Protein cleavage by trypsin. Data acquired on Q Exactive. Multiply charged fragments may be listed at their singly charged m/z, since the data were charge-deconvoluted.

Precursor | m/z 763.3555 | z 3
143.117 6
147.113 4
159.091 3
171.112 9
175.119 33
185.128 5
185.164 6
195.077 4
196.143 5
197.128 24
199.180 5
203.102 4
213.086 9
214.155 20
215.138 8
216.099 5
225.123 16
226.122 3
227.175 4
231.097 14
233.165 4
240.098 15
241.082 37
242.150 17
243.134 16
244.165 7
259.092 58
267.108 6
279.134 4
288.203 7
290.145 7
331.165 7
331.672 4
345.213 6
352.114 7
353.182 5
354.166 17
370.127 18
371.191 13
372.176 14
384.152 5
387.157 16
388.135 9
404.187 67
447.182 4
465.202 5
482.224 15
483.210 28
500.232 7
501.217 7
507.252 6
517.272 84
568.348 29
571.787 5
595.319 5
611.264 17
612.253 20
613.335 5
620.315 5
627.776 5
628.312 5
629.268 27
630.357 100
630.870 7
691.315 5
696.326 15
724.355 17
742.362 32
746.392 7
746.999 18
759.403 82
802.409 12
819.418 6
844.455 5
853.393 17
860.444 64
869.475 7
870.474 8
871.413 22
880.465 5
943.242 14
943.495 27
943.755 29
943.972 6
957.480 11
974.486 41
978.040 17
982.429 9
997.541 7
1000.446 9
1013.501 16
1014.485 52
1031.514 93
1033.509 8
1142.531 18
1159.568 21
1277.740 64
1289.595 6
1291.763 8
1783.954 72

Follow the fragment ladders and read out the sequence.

Taking the precursor at m/z 763.3555 with its charge of 3+, we get a neutral mass of 2287.045 Da.

y series | from C-terminus | start H2O + H+ (19.018):
y1 175.119: +156.101 = R
y2 290.145: +115.026 = D
y3 404.187: +114.042 = N
y4 517.272: +113.085 = L/I
y5 630.357: +113.085 = L/I
y6 759.403: +129.046 = E
y7 860.444: +101.041 = T
y8 974.486: +114.042 = N
y9 1031.514: +57.028 = G
y10 1159.568: +128.054 = Q
What remains between the final y ion and the whole peptide (MH+)? 1128.48 = a stretch that the mass alone does not identify

b series | from N-terminus | start H+ (1.007):
b2 242.150: +241.143 = a mass that would fit L/I + Q
b3 371.191: +129.041 = E
b4 500.232: +129.041 = E
b5 629.268: +129.036 = E
b6 742.362: +113.094 = L/I
b7 871.413: +129.051 = E
b8 1000.446: +129.033 = E

The complement of y 1159.568 lies 129.05 from b 1000.446: E

The steps fix <gap 241.143>EEELEEEQGNTELLNDR, where a mass stands for residues that they leave open. I and L are not distinguished.

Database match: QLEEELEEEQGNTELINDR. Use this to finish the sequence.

The gap of 241.143 is QL, calculated 241.143.
Total: 2287.045 Da calculated, 2287.045 Da from the precursor.

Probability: 0.99
Labelled peaks:
y1 175.12
internal LI-CO 199.18
internal TE-CO 203.10
internal TE-H2O 213.09
a2 214.16
internal LE-CO 215.14
internal NT 216.10
b2-NH3 225.12
internal LI 227.18
internal TE 231.10
internal EE-H2O 241.08
b2 242.15
internal LE 243.13
internal EE 259.09
y2 290.15
b3-H2O 353.18
b3-NH3 354.17
internal EEE-H2O 370.13
b3 371.19
internal LEE 372.18
y3-NH3 387.16
internal EEE 388.14
y3 404.19
b4-H2O 482.22
b4-NH3 483.21
b4 500.23
internal LEEE 501.22
y9-H2O++ 507.25
y4 517.27
b5-H2O 611.26
b5-NH3 612.25
y5-NH3 613.34
b5 629.27
y5 630.36
b6-H2O 724.36
b6 742.36
y6 759.40
b7-H2O 853.39
y7 860.44
b7 871.41
y8 974.49
b8-H2O 982.43
b8 1000.45
y9-H2O 1013.50
y9-NH3 1014.49
y9 1031.51
y10-NH3 1142.53
y10 1159.57